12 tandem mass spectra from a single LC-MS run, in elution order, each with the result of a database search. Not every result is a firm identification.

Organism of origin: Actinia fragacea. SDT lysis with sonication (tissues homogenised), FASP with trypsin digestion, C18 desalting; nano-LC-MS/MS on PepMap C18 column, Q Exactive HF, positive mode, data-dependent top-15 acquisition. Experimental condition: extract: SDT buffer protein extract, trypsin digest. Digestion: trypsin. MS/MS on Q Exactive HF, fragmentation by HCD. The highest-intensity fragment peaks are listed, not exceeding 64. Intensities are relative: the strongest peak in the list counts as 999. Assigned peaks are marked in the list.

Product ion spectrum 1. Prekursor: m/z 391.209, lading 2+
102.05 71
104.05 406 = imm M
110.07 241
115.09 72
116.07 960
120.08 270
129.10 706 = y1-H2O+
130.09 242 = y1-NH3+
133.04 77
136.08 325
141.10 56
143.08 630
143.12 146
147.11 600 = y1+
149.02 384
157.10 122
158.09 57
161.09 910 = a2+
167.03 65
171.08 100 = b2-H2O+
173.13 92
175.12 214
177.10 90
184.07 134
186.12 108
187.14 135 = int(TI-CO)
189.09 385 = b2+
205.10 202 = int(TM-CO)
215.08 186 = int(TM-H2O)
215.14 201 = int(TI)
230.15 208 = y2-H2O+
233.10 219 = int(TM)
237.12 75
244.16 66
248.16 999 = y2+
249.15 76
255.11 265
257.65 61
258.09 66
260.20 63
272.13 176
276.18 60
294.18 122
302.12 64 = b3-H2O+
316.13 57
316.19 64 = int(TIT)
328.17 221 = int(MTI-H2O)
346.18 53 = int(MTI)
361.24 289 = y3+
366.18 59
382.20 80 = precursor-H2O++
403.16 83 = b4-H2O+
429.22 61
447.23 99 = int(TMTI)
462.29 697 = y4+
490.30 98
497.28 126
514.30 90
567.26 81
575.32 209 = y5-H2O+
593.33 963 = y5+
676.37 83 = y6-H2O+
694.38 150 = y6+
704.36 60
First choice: STMTITK
Conf.: fairly high, 95%
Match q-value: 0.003

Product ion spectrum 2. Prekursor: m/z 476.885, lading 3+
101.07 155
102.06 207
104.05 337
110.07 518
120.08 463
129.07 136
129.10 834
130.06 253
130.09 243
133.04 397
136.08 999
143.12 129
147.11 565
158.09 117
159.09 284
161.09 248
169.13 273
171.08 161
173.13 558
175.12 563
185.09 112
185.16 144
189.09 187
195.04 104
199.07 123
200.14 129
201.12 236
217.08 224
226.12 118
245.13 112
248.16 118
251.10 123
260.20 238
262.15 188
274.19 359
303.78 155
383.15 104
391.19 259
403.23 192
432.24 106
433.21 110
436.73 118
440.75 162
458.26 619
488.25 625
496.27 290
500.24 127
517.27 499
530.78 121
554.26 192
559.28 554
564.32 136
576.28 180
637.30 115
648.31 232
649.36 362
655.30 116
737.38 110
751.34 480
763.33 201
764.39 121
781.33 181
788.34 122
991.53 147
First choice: no peptide assigned

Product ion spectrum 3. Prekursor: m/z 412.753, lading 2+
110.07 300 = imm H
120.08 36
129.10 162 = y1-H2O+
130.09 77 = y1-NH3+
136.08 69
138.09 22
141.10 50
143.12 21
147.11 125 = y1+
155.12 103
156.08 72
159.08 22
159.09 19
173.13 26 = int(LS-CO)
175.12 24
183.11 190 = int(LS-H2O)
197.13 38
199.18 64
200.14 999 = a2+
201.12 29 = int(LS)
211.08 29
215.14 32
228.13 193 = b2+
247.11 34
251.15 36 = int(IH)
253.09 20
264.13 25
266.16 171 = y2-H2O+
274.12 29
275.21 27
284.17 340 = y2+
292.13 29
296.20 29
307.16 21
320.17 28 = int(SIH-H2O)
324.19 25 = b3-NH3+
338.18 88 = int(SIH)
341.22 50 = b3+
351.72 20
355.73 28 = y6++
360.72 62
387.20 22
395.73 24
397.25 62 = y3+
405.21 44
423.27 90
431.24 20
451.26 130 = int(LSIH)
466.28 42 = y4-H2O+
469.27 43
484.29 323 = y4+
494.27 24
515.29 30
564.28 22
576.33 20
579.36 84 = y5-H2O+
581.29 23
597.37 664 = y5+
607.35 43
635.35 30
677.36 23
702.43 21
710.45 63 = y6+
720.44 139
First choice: NLLSIHK
Conf.: fairly high, 95%
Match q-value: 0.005

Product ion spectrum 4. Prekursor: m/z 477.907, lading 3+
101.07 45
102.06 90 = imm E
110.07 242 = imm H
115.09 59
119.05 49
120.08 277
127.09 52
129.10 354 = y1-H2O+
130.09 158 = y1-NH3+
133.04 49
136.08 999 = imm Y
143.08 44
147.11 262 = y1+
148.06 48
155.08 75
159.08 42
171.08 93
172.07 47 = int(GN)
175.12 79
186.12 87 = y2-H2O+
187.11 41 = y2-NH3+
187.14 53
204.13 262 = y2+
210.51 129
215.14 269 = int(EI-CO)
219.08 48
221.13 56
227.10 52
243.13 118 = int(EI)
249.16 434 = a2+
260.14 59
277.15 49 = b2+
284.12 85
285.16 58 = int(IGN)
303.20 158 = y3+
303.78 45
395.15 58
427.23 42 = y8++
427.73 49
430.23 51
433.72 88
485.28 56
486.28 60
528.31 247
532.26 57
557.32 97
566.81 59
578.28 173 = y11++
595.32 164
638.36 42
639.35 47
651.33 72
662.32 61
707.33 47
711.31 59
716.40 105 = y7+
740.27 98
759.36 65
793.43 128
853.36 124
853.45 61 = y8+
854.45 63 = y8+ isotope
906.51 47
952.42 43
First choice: YIGNMHGNEIVGK
Conf.: fairly high, 90%
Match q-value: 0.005

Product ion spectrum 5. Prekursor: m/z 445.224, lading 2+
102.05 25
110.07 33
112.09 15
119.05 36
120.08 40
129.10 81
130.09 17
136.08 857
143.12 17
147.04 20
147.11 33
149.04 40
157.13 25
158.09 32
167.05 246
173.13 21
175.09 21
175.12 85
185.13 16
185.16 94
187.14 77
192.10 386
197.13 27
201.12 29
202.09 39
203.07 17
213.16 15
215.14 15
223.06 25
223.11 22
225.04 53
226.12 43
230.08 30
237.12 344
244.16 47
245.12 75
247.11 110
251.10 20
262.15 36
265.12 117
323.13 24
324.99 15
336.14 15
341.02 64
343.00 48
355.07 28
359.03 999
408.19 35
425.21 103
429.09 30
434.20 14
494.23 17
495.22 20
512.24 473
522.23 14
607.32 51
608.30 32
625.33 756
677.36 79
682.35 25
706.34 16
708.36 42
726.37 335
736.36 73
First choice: unknown

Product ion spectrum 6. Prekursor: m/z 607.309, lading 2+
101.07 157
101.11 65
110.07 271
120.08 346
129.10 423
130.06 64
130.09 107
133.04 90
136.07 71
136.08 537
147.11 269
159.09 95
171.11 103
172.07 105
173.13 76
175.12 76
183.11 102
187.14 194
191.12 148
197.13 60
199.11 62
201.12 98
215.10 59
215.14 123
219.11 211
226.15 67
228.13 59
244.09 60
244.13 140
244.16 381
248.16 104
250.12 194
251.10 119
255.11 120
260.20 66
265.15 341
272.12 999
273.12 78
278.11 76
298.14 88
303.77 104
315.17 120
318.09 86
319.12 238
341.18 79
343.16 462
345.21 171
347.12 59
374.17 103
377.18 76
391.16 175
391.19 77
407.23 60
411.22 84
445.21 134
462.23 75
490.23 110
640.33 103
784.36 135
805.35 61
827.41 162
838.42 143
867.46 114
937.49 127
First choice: none found

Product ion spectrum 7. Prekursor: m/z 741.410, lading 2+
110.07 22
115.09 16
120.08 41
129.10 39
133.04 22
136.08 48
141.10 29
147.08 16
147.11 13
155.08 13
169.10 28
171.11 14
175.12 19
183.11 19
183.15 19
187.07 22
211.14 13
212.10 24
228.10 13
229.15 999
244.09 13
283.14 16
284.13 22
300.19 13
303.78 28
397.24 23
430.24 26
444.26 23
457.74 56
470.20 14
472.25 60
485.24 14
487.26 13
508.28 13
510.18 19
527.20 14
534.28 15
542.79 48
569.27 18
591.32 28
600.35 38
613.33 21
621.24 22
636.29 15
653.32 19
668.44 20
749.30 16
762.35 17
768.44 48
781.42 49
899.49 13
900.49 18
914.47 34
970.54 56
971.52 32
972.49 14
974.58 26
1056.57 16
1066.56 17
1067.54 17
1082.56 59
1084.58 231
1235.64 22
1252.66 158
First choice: not identified

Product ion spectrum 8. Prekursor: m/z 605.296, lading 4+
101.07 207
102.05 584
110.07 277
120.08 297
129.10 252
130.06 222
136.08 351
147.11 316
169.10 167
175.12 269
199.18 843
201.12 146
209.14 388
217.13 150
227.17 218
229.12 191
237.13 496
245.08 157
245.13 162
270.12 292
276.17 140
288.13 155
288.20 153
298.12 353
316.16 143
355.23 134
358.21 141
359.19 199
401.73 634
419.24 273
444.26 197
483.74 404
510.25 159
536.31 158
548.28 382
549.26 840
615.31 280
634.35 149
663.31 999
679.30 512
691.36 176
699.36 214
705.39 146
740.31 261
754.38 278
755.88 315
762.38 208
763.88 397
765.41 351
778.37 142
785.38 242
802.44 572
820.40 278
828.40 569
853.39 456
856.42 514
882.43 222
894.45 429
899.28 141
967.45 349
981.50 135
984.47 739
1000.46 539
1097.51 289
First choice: no reliable match
Part of the spectrum fits: LPFIEYEGDK/2 at m/z 605.80, with 147.11 y1+ | 358.21 b3+ | 740.31 y6+ | 853.39 y7+ | 1000.46 y8+ | 1097.51 y9+

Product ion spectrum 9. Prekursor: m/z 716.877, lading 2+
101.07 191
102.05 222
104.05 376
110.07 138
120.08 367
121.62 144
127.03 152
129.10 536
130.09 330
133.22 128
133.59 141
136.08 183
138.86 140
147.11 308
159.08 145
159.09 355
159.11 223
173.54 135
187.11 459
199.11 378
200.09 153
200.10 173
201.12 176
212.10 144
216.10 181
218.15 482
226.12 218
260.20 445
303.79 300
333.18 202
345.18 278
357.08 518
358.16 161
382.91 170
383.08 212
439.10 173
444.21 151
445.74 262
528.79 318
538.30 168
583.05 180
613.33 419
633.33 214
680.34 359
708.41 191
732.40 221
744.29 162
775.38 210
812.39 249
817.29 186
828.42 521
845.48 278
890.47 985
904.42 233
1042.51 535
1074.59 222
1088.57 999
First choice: no reliable match

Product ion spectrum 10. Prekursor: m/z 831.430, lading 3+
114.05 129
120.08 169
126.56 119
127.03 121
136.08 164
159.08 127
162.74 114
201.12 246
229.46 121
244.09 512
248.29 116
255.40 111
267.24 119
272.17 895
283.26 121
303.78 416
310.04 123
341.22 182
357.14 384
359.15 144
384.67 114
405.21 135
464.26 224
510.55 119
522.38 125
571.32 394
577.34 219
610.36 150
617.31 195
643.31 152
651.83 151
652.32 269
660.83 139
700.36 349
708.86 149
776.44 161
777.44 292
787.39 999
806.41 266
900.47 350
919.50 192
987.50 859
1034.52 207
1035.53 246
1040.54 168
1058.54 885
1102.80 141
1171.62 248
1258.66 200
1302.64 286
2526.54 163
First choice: no reliable match

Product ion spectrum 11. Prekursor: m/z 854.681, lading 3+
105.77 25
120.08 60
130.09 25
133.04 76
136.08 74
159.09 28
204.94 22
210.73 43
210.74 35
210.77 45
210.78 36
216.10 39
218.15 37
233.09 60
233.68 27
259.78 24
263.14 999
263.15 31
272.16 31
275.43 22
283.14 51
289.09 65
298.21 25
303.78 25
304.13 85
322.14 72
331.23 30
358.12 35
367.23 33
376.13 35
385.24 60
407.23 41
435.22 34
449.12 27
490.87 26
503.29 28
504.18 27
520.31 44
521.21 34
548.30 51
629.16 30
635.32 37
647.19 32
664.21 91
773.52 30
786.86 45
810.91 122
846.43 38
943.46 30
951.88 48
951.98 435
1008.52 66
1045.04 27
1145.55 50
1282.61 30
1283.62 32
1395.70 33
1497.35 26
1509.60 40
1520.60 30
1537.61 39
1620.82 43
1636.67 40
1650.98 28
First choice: unassigned

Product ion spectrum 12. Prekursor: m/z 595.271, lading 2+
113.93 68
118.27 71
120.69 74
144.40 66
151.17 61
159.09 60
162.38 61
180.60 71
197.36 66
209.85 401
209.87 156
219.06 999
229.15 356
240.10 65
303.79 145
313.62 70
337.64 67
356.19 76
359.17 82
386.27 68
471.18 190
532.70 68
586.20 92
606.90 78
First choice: unassigned